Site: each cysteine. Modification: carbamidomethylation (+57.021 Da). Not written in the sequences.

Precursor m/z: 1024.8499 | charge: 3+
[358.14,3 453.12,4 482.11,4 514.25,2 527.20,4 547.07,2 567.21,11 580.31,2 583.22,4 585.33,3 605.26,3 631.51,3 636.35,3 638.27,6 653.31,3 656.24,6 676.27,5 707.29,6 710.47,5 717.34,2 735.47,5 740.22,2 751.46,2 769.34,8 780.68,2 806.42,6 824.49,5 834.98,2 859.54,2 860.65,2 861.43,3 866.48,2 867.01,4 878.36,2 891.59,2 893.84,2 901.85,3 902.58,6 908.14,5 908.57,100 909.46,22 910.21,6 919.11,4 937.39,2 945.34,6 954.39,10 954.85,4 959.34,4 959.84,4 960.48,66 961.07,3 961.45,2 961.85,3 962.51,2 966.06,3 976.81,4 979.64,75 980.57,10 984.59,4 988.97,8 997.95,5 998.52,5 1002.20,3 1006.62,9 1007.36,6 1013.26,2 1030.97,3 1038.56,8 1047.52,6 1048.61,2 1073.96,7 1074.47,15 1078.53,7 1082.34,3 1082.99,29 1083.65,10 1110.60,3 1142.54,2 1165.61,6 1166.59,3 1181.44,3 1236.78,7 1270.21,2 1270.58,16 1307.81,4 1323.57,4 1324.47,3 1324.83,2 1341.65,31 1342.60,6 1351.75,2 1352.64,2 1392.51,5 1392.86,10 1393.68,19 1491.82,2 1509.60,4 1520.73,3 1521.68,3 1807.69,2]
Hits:
1. QQTPQWGTNTQAPAQQAASVAPTPVAQAPK (prob. 99%)
PTMs: none; Chemical formula: C133H210N40O44; Calculated monoisotopic mass: 3071.5425 Da; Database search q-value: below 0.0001; Organism: Prymnesium parvum; Neutral mass: 3071.528 Da; Order not fixed by the main ion series: Q1-T3, P4-Q5, G7-T10, P13-A14, P22-T23, P24-V25, A26-K30
Fragment annotation: 358.14 is b3, 514.25 is y5, 583.22 is b5, 710.47 is y7, 751.46 is b6-H2O, 769.34 is b6, 866.48 is y18++, 908.57 is y9, 954.39 is b18++, 966.06 is y20++, 979.64 is y10, 980.57 is y10 isotope, 1074.47 is b21-H2O++ or b21-NH3++, 1078.53 is y11, 1082.99 is b21++, 1142.54 is b10, 1165.61 is y12, 1166.59 is y12 isotope, 1270.58 is b11, 1307.81 is y14, 1341.65 is b12, 1342.60 is b12 isotope, 1491.82 is b14-H2O, 1509.60 is b14

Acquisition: Sample source (organism): Prymnesium parvum. Experimental condition: strain: 12B1; material: lyophilized cell pellet; extract: tryptic peptides (urea/SDS lysate). Enzymatic digestion was performed using trypsin. How were the spectra acquired? On Orbitrap Fusion, using CID. Low-resolution MS/MS; allow 0.5 m/z on fragment masses.